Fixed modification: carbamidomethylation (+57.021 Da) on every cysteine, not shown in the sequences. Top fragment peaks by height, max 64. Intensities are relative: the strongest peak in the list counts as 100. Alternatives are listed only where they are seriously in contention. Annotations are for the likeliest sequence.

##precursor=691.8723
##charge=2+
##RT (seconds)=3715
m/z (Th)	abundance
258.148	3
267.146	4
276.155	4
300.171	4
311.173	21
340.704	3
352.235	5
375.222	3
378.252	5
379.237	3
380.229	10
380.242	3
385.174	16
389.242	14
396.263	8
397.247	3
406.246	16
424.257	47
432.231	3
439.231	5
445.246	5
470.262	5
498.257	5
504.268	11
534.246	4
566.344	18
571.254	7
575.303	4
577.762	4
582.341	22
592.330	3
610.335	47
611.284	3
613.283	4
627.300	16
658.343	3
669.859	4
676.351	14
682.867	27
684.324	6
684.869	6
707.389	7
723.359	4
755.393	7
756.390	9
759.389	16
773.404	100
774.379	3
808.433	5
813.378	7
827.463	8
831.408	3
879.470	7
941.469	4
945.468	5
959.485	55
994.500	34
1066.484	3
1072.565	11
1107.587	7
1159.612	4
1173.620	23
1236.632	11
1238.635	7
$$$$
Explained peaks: y2 (276.155); y3 (389.242); y4 (504.268); y5 (575.303); y6 (676.351); y7 (773.404); y8 (959.485); y9 (1072.565); b3 (311.173); b4 (424.257); b5 (610.335); b6 (707.389); b7 (808.433); b8 (879.470); b9 (994.500); b10 (1107.587); b11 (1236.632); y2-H2O (258.148); y6-H2O (658.343); y7-H2O (755.393); y8-H2O (941.469); b4-H2O (406.246); b5-H2O (592.330); a4 (396.263); a5 (582.341); parent-H2O++ (682.867); IW internal (300.171); PTAD internal (385.174); PTADL internal (498.257); PTADLE internal (627.300)
Likeliest peptide: QVT(-18.01)IWPTADLEK
Estimated confidence: 0.25
Measured neutral mass: 1381.730 Da

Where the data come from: The sample was taken from Adineta vaga. Sample conditions: material: whole animal soluble protein extract. Proteolytic enzyme: trypsin. Spectra from timsTOF Pro.